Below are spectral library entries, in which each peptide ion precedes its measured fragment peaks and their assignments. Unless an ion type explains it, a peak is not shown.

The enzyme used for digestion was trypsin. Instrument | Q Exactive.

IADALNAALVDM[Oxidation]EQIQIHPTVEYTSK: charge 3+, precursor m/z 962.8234
228.134/3 = int. LN
234.145/5 = y2+
257.124/11 = int. NAA
258.109/14 = int. EQ
299.173/7 = int. ALN
300.156/30 = b3+
335.193/4 = y3+
343.197/11 = a4+
353.181/5 = b4-H2O+
370.208/12 = int. QIQ
371.193/18 = b4+
466.267/3 = b5-H2O+
484.275/3 = b5+
498.257/10 = y4+
520.173/5 = int. DM[Oxidation]EQ
627.299/14 = y5+
652.331/6 = b7-NH3+
726.369/4 = y6+
827.409/3 = y7+
906.457/6 = y8-H2O+
910.447/3 = y15++
924.467/100 = y8+
1043.516/13 = y9-H2O+
1061.527/57 = y9+
1077.561/3 = y19-CH4SO++
1109.566/3 = y19++
1174.612/24 = y10+
1202.092/3 = y21++
1284.657/4 = y11-H2O+
1285.646/15 = y11-NH3+
1302.668/33 = y11+
1415.751/18 = y12+
1543.809/4 = y13+
1672.837/3 = y14+
1934.922/13 = y16+
2033.977/8 = y17+
Certainty: near certain